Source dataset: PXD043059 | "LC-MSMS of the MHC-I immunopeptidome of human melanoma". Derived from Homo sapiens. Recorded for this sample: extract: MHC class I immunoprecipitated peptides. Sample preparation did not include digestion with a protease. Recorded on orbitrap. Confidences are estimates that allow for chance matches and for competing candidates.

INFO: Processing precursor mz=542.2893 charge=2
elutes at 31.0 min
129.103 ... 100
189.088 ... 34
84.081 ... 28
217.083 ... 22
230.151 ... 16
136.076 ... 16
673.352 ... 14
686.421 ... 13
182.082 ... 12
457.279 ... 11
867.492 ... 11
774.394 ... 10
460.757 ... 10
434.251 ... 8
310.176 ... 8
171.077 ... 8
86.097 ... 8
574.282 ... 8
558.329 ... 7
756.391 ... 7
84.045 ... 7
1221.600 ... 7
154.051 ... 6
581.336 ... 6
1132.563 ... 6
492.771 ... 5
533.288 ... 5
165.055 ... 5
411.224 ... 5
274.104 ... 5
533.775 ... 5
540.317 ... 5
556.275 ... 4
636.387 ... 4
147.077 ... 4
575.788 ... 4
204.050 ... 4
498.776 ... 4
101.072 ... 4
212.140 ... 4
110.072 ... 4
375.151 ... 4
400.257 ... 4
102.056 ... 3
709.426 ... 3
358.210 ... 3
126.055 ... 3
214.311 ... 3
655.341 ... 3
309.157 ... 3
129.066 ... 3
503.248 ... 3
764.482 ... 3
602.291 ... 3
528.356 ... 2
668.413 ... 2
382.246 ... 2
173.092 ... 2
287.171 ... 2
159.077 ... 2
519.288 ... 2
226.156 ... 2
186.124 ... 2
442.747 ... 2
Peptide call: SEGTKAVTKY (confident)
PTMs: none; Monoisotopic mass: 1082.5608 Da; Explained intensity: 48%; Cleavages seen: 9 of 9; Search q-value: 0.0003; Order taken from the database: none
Annotation:
84.05: Imm-E-H2O
84.08: Imm-K-NH3
102.06: Imm-E
136.08: Imm-Y
182.08: y1
189.09: a2
217.08: b2
274.10: b3
287.17: int GTK
310.18: y2
358.21: int GTKA
375.15: b4
400.26: int TKAV
411.22: y3
434.25: y8^2+
442.75: b9-H2O^2+
498.78: y9^2+
503.25: b5
533.29: prec-H2O^2+
533.78: prec-NH3^2+
556.28: b6-H2O
574.28: b6
581.34: y5
655.34: b7-H2O
673.35: b7
709.43: y6
756.39: b8-H2O
774.39: b8
867.49: y8